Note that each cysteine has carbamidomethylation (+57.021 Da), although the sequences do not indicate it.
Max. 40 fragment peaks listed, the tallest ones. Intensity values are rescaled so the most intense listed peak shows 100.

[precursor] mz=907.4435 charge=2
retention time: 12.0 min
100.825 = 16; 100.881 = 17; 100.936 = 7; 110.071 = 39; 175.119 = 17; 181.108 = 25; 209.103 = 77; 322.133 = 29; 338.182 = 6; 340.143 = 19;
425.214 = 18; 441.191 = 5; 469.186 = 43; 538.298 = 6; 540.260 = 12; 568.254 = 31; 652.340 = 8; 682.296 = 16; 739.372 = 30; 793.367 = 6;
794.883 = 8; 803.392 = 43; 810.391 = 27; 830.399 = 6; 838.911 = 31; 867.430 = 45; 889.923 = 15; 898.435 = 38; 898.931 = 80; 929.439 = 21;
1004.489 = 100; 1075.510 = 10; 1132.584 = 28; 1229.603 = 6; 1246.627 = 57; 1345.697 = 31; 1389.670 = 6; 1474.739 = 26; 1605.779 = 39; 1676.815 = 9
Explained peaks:
immonium H 110.07
y1 175.12
a2 181.11
b2 209.10
b3-H2O 322.13
y2 338.18
b3 340.14
y3 425.21
a4 441.19
b4 469.19
y4 538.30
a5 540.26
b5 568.25
y5 652.34
b6 682.30
y6 739.37
b7-NH3 793.37
y13-NH3^2 794.88
y13^2 803.39
b7 810.39
y14-NH3^2 830.40
y14^2 838.91
y7 867.43
precursor-H2O^2 898.44
precursor-NH3^2 898.93
b8-H2O 929.44
y8 1004.49
b9 1075.51
y9 1132.58
y10-NH3 1229.60
y10 1246.63
y11 1345.70
b12 1389.67
y12 1474.74
y13 1605.78
y14 1676.82
Candidate: HAMEVNKHQSNISYR [99%]
Mass error: +1.9 ppm | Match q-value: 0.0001 | Species: Homo sapiens | Precursor neutral mass: 1812.872 Da | Stretches of unproven order: none

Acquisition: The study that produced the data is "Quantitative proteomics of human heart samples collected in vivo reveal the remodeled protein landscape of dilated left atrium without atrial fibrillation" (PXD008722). Species sampled: Homo sapiens. Sample conditions: material: right atrium biopsy; clinical group: mitral valve regurgitation; fraction: 7. The proteins were cleaved with trypsin. MS/MS on Q Exactive, fragmentation by HCD.